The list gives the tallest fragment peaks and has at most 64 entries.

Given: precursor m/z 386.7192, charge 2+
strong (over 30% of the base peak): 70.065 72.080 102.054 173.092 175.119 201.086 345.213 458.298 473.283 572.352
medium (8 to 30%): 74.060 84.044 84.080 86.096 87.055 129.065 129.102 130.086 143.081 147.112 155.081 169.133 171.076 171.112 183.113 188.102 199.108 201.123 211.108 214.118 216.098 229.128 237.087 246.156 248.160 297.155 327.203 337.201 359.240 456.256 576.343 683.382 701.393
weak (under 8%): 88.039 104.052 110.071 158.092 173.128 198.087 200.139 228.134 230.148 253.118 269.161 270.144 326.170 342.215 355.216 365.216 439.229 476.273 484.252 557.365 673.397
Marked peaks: [(572.352, "y5+"), (173.092, "a2+"), (473.283, "y4+"), (72.080, "immonium V"), (201.086, "b2+"), (175.119, "y1+"), (102.054, "immonium E"), (86.096, "immonium L/I"), (456.256, "y4-NH3+"), (327.203, "internal VNL"), (359.240, "y3+"), (246.156, "y2+"), (87.055, "immonium N"), (84.044, "immonium E-H2O"), (229.128, "y2-NH3+"), (701.393, "y6+"), (683.382, "y6-H2O+"), (342.215, "y3-NH3+"), (158.092, "y1-NH3+")]
Assignment: AEVNLAR (confidence 99%)
Chemical formula: C32H57N11O11
Intensity explained: 46%
Protein's organism: Toxoplasma gondii
Residues whose order the peaks leave open: none

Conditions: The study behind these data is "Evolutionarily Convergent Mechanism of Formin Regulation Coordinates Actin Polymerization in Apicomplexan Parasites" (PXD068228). The sample material stems from Toxoplasma gondii ME49. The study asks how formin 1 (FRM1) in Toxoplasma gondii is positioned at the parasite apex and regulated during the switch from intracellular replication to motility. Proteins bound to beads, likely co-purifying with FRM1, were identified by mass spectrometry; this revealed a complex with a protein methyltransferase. The sample: strain: ME49; extract: in-gel tryptic digest. The enzyme used for digestion was trypsin. Tandem mass spectra were obtained on Orbitrap Eclipse.